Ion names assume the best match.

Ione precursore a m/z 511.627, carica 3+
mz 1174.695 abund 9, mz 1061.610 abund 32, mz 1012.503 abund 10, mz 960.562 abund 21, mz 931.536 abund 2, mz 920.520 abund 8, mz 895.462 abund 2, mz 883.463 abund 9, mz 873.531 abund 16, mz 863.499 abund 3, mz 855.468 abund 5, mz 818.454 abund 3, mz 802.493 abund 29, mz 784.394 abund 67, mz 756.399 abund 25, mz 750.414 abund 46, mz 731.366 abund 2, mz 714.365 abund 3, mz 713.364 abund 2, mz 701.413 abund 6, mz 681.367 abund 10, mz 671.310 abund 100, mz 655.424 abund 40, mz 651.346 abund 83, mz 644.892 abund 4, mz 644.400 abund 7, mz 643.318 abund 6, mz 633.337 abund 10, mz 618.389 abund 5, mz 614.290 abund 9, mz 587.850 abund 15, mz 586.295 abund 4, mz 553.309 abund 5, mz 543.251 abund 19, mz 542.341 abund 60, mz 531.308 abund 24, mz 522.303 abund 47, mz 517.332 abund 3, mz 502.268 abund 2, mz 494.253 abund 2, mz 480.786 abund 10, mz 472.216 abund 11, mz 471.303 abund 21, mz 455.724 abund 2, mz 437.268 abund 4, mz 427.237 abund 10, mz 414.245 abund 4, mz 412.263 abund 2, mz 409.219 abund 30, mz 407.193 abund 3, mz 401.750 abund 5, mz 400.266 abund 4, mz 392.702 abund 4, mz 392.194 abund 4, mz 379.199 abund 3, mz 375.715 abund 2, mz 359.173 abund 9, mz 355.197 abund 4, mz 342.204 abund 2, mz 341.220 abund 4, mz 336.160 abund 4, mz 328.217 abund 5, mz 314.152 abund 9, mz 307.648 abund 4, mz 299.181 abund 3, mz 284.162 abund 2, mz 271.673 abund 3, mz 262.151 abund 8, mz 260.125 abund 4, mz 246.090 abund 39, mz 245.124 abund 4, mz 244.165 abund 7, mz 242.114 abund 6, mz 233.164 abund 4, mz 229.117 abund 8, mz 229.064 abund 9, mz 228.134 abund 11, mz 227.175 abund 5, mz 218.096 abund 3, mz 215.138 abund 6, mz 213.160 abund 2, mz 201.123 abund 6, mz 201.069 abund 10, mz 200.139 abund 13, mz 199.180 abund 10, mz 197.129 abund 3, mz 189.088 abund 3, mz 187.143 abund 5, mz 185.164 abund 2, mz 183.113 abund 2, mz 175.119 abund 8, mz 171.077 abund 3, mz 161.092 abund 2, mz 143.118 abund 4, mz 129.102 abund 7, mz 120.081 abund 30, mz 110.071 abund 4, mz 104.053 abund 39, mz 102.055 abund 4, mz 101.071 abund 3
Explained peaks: [(104.05, "imm M"), (120.08, "imm F"), (129.10, "y1-H2O"), (161.09, "internal-TS-CO"), (171.08, "internal-TS-H2O"), (187.14, "internal-IT-CO"), (189.09, "internal-TS"), (197.13, "internal-IT-H2O"), (199.18, "internal-II-CO"), (200.14, "internal-NI-CO"), (215.14, "internal-IT"), (218.10, "a2"), (227.18, "internal-II"), (228.13, "internal-NI"), (229.06, "b2-NH3"), (242.11, "internal-TSA-H2O"), (244.17, "y2"), (246.09, "b2"), (260.13, "internal-TSA"), (271.67, "y5++"), (299.18, "internal-AAR"), (328.22, "y6++"), (341.22, "internal-NII"), (359.17, "b3"), (400.27, "y3"), (401.75, "y7++"), (407.19, "internal-TSAF"), (412.26, "internal-LAAR"), (437.27, "y8++"), (471.30, "y4"), (480.79, "y9++"), (522.30, "y10-H2O++"), (531.31, "y10++"), (542.34, "y5"), (587.85, "y11++"), (643.32, "b6-NH3"), (655.42, "y6"), (701.41, "y13++"), (713.36, "b7-H2O"), (802.49, "y7"), (873.53, "y8"), (960.56, "y9"), (1061.61, "y10"), (1174.70, "y11")]
Top hit: MNIITSAFLAARPK (confidence 99%)
Chemical formula: C69H117N19O18S; Theoretical neutral mass: 1531.8545 Da; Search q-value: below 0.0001; Source protein: 1,4-dihydroxy-2-naphthoate octaprenyltransferase (menA, B2UL43); Location: 1-14; Observed mass: 1531.859 Da; Stretches of unproven order: P13-K14
Another precursor seems to contribute: RAEDAAGLVELFSR, charge 3, m/z 511.94; its peaks: y1 175.12, y2 262.15, y3 409.22, b4 472.22, b5 543.25, b6 614.29, y5 651.35, b7 671.31, y6 750.41, b8 784.39, y7 863.50, b9 883.46, y8 920.52, b10 1012.50

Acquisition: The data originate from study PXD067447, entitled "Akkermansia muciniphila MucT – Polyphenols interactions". The sample originates from Akkermansia muciniphila ATCC BAA-835. The sample: strain: MucT (ATCC BAA-835); material: cells; medium: basal medium; treatment: vehicle control; time: 21 h. Cleaved with trypsin. MS/MS on Orbitrap Exploris 480, fragmentation by HCD.